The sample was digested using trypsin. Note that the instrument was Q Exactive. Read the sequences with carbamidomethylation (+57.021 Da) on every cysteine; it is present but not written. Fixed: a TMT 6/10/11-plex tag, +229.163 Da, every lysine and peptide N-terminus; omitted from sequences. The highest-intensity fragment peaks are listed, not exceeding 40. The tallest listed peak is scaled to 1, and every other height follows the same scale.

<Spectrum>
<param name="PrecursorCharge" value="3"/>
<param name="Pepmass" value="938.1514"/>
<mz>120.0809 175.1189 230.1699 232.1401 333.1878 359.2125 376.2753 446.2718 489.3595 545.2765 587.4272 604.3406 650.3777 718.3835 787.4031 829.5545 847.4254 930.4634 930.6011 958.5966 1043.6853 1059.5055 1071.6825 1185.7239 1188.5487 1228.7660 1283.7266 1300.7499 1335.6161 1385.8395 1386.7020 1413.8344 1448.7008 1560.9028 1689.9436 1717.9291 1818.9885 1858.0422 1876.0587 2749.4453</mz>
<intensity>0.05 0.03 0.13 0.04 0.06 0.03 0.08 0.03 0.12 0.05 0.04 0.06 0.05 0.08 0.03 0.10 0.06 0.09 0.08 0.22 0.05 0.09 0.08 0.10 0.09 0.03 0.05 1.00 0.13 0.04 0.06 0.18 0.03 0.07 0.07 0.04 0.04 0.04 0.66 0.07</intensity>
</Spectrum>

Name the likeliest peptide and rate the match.
KLEEINDIFEEM[Oxidation]ENGTITGR - near certain

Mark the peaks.
y1 at 175.1189 | y2 at 232.1401 | y3 at 333.1878 | y4 at 446.2718 | y6 at 604.3406 | y7 at 718.3835 | y8 at 847.4254 | b1 at 587.4272 | b3 at 829.5545 | b4 at 958.5966 | b5 at 1071.6825 | b6 at 1185.7239 | b7 at 1300.7499 | b8 at 1413.8344 | b9 at 1560.9028 | b10 at 1689.9436 | b11 at 1818.9885 | y9-CH4SO at 930.4634 | y10-CH4SO at 1059.5055 | y11-CH4SO at 1188.5487 | y12-CH4SO at 1335.6161 | y13-CH4SO at 1448.7008 | b7-NH3 at 1283.7266 | a4 at 930.6011 | a5 at 1043.6853 | a8 at 1385.8395 | imm F at 120.0809 | whole tag at 230.1699

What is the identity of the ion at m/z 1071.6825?
The identity of the m/z 1071.6825 peak is b5: the first 5 residues (KLEEI), charge 1+.

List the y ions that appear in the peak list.
y1, y2, y3, y4, y6, y7 and y8.

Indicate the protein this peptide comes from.
Alcohol dehydrogenase (adhP, A0ABD6JGF8), residues 312 to 331; number of other genes with the same peptide: 2.